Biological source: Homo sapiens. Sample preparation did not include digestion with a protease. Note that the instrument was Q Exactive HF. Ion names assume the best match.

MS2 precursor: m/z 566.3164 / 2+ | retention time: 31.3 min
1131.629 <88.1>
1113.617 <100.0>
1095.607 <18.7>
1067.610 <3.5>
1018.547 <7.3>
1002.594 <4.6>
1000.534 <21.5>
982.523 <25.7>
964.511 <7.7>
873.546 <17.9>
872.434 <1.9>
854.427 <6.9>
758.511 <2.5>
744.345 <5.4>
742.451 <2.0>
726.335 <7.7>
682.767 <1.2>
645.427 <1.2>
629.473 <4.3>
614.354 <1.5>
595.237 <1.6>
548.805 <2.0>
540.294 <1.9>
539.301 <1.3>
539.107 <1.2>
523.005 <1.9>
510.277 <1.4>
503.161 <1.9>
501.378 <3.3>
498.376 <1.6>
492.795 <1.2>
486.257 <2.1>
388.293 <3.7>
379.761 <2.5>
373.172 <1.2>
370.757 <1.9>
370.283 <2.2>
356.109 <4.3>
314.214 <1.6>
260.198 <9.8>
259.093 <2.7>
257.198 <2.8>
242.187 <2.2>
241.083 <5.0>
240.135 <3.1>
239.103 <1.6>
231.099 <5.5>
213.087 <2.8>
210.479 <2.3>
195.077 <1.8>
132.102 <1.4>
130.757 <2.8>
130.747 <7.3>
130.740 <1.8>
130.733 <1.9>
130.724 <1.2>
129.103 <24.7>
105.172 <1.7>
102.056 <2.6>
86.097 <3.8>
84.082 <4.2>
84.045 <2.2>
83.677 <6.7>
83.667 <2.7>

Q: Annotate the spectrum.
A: 132.102 -> y1 +L, 260.198 -> y2 +K, 388.293 -> y3 +K, 501.378 -> y4 +L, 629.473 -> y5 +K, 758.511 -> y6 +E, 379.761 -> y6^2, 873.546 -> y7 +D, 1002.594 -> y8 +E, 259.093 -> b2 +EE, 503.161 -> b4 +DE, 744.345 -> b6 +KL, 872.434 -> b7 +K, 1000.534 -> b8 +K, 242.187 -> y2-H2O, 370.283 -> y3-H2O, 370.757 -> y6-H2O^2, 492.795 -> y8-H2O^2, 241.083 -> b2-H2O, 356.109 -> b3-H2O, 726.335 -> b6-H2O, 854.427 -> b7-H2O, 982.523 -> b8-H2O, 102.056 -> a1, 231.099 -> a2, 1131.629 -> precursor, 373.172 -> internal-DEK, 486.257 -> internal-DEKL, 498.376 -> internal-KLKK, 84.045 -> Imm-E-H2O, 84.082 -> Imm-K-NH3, 86.097 -> Imm-L/I

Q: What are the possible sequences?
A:
1. EEDEKLKKL (99%)